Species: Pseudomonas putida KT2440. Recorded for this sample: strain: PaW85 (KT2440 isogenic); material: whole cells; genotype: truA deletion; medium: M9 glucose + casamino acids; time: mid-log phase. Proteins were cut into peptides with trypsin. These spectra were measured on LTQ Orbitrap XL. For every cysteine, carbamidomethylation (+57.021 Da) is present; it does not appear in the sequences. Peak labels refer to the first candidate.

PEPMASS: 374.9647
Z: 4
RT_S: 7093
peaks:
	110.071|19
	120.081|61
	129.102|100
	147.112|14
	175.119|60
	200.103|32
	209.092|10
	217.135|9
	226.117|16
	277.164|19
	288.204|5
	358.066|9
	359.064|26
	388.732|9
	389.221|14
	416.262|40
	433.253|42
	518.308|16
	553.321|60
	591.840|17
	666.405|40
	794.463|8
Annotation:
110.071 imm. H
120.081 imm. F
175.119 y1
200.103 int AQ
277.164 y4²⁺
288.204 y2
389.221 y6-NH3²⁺
416.262 y3
433.253 y7²⁺
518.308 y9²⁺
553.321 y4
591.840 y10²⁺
666.405 y5
794.463 y6
Proposed peptide: ADKFGLAQLHQLR
Match confidence: confident, 99%
Could also be: none close
Modifications: none; Chemical formula: C67H109N21O18; Monoisotopic mass: 1495.8259 Da; Explained intensity: 69%; Backbone bonds with an ion: 9 of 12; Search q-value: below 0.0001; From protein: Transcription-repair-coupling factor (mfd, Q88KZ1); Location: 890-902; Species: Pseudomonas putida; Neutral mass: 1495.830 Da